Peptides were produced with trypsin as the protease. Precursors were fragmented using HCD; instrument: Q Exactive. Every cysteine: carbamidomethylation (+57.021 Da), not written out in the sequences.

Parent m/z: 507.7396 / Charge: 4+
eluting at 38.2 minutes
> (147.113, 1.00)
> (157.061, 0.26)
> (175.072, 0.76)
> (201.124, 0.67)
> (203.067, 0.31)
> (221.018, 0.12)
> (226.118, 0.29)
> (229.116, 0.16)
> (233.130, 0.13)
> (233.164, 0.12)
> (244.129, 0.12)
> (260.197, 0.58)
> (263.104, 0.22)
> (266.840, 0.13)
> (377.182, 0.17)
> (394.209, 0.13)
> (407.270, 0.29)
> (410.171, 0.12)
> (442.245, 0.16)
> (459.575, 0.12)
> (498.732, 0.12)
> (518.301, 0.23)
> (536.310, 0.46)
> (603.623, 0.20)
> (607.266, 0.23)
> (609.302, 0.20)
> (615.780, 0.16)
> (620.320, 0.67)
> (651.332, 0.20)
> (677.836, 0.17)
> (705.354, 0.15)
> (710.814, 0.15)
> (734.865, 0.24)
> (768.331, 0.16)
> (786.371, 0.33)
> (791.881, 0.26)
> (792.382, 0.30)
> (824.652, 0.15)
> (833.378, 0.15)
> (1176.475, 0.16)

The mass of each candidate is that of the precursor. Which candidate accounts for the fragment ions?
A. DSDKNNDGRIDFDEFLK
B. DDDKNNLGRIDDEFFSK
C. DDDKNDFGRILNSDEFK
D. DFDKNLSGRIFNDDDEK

A, that is, DSDKNNDGRIDFDEFLK.

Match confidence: 99%
Annotated peaks: y1 at 147.113, a2 at 175.072, ID-CO internal at 201.124, b2 at 203.067, ID internal at 229.116, DK internal at 244.129, y2 at 260.197, DF internal at 263.104, y3 at 407.270, DGRI internal at 442.245, y4-H2O at 518.301, y4 at 536.310, b11-NH3^2 at 607.266, y15^3 at 609.302, b11^2 at 615.780, y10^2 at 620.320, y5 at 651.332, y11^2 at 677.836, y12^2 at 734.865, y13^2 at 791.881, y13^2 13C at 792.382